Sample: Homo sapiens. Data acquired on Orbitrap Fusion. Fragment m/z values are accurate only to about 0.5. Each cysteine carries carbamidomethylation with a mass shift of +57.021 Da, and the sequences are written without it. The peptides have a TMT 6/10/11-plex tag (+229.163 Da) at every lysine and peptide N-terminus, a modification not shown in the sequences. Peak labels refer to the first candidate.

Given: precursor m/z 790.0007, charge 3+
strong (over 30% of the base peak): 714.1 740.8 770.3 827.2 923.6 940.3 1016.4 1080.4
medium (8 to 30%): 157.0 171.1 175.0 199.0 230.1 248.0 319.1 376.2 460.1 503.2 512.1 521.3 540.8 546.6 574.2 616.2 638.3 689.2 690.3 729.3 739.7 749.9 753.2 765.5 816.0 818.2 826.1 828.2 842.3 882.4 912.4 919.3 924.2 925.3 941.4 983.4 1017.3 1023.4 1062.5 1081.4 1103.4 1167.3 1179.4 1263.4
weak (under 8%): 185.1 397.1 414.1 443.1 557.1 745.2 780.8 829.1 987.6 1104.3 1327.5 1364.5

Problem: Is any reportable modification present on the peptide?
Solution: Yes, report phosphorylation on S1 and oxidation on M16.

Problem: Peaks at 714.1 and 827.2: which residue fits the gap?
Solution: The gap comes to 113.1. The residue that fits is leucine or isoleucine (L/I), residue mass 113.1.

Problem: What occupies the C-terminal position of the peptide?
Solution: R (arginine).

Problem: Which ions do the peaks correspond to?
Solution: y1-18 at 157.0, y1 at 175.0, b1^2 at 199.0, y3 at 319.1, b1 at 397.1, b2-98 at 414.1, b2 at 512.1, b7^2 at 521.3, y10^2 at 540.8, b4-98 at 616.2, y6 at 638.3, b4 at 714.1, b5-98 at 729.3, y7 at 753.2, b5 at 827.2, b5+i at 828.2, b6-98 at 842.3, a6 at 912.4, b6 at 940.3, b6+i at 941.4, y9 at 983.4, b16-18^2 at 1016.4, b7-18 at 1023.4, y10 at 1080.4, y10+i at 1081.4, b8-98 at 1103.4, b8-98+i at 1104.3, y11 at 1167.3, y12 at 1327.5

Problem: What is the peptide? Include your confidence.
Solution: S[Phospho]DSDLLTCSPTEDATM[Oxidation]GSR
Conf.: 0.85
Close rivals: SDS[Phospho]DLLTCSPTEDATM[Oxidation]GSR [0.10]
The fragments leave the site open.

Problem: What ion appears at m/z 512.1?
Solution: Assignment for m/z 512.1: b2, i.e. the first 2 residues (SD), charge 1+.

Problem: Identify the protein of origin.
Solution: Ankyrin repeat and SAM domain-containing protein 1A (ANKS1A, Q92625), residues 626 to 644.

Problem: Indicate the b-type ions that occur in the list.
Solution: b1, b2, b4, b5, b6 and b7.